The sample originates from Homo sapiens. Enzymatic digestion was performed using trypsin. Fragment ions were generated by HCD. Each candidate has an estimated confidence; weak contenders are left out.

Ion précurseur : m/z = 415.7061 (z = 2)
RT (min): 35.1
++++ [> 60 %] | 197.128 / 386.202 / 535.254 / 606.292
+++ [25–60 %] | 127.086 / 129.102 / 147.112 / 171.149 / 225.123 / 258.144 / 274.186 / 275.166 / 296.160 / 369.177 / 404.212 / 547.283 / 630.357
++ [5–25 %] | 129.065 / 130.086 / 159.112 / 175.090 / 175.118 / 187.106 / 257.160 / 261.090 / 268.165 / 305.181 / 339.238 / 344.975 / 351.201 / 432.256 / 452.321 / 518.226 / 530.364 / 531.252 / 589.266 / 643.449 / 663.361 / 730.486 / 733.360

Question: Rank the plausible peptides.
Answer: [-17.0265]-QLAMEQK [99%]

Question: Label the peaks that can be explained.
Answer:
129.10  y1-H2O
130.09  y1-NH3
147.11  y1
197.13  a2
225.12  b2
257.16  y2-H2O
258.14  y2-NH3
261.09  int ME
268.17  a3
275.17  y2
296.16  b3
386.20  y3-H2O
404.21  y3
518.23  y4-NH3
535.25  y4
589.27  y5-NH3
606.29  y5

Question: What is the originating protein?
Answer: Dachshund homolog 1 (DACH1, Q9UI36), residues 667 to 673.

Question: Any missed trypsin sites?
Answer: There are none.

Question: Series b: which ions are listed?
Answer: b2 and b3.

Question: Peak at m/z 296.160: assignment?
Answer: m/z 296.160 is identified as b3, representing the first 3 residues (QLA), charge 1+.